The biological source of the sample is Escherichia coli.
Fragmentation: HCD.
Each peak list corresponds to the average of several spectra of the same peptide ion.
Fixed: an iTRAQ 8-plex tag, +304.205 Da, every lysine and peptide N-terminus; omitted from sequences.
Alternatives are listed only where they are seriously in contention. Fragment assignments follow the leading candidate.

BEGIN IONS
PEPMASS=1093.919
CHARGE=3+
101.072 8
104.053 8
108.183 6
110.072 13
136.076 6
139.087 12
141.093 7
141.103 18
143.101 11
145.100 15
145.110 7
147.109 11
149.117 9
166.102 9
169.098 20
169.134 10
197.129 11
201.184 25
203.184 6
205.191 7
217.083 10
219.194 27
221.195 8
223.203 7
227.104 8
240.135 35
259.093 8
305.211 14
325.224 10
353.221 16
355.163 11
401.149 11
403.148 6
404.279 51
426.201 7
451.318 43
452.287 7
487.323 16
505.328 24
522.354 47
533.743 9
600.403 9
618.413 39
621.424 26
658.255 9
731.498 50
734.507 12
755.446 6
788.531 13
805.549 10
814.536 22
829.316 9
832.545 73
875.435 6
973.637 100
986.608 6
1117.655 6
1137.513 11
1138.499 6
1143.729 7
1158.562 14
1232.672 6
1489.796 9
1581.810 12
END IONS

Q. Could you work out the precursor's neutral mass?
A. The m/z less the proton mass (1.00728), all multiplied by 3, is 3278.735 Da.

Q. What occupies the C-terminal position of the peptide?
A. It is lysine (K).

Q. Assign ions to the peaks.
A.
imm. Q 101.072
imm. M 104.053
internal-PA-28 141.103
internal-PA 169.098
internal-SE 217.083
internal-PAA 240.135
internal-EE 259.093
tag ion 305.211
internal-IPAA 353.221
internal-PGMD 401.149
internal-SEEG 403.148
b1 404.279
y1 451.318
internal-PAALV 452.287
y7^2 487.323
b2 505.328
y2 522.354
b3-18 600.403
b3 618.413
y3 621.424
internal-PGMDEQ 658.255
b4 731.498
y4 734.507
y5-17 788.531
y5 805.549
b5-18 814.536
b5 832.545
y7 973.637
b7 986.608
b8 1117.655
y9 1143.729
b9 1232.672
b11 1489.796

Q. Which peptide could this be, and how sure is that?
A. VTILTPGMDEQGNMSEEGIPAALVAK (confidence 0.99)